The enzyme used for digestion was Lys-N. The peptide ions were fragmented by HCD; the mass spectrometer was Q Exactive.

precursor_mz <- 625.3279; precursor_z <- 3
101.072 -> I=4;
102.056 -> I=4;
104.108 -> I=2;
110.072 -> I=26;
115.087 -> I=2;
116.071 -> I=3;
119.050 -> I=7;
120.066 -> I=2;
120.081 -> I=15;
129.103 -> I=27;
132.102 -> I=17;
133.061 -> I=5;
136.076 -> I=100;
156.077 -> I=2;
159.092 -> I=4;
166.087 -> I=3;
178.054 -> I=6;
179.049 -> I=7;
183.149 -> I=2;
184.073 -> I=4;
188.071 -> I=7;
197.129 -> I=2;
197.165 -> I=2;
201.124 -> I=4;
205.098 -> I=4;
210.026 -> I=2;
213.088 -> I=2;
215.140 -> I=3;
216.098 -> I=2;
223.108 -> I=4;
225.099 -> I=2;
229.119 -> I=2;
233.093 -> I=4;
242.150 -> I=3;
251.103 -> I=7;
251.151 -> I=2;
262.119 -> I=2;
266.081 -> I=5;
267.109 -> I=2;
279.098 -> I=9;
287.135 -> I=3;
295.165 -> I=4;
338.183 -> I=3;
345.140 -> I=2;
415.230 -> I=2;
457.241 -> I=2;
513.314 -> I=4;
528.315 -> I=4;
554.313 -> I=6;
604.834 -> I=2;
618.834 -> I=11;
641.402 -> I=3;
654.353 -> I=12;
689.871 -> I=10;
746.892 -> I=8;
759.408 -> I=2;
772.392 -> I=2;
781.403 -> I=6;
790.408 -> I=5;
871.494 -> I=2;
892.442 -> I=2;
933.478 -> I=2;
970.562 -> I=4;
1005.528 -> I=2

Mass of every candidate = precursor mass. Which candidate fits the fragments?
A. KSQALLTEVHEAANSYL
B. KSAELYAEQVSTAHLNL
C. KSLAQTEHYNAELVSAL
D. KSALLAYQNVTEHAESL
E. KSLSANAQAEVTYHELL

KSQALLTEVHEAANSYL (A).

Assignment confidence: 0.99
Interpreted peaks: 101.07 = imm Q | 102.06 = imm E | 110.07 = imm H | 132.10 = y1 | 136.08 = imm Y | 197.13 = int LT-H2O | 201.12 = int EV-CO | 215.14 = int LT | 216.10 = int SQ | 223.11 = int SY-CO | 229.12 = int EV | 233.09 = int SY-H2O | 251.10 = int SY | 267.11 = int HE | 287.14 = int SQA | 295.17 = y2 | 415.23 = b4 | 528.32 = b5 | 554.31 = b10++ | 618.83 = b11++ | 641.40 = b6 | 654.35 = b12++ | 689.87 = b13++ | 746.89 = b14++ | 781.40 = b15-H2O++ | 790.41 = b15++ | 871.49 = b8 | 970.56 = b9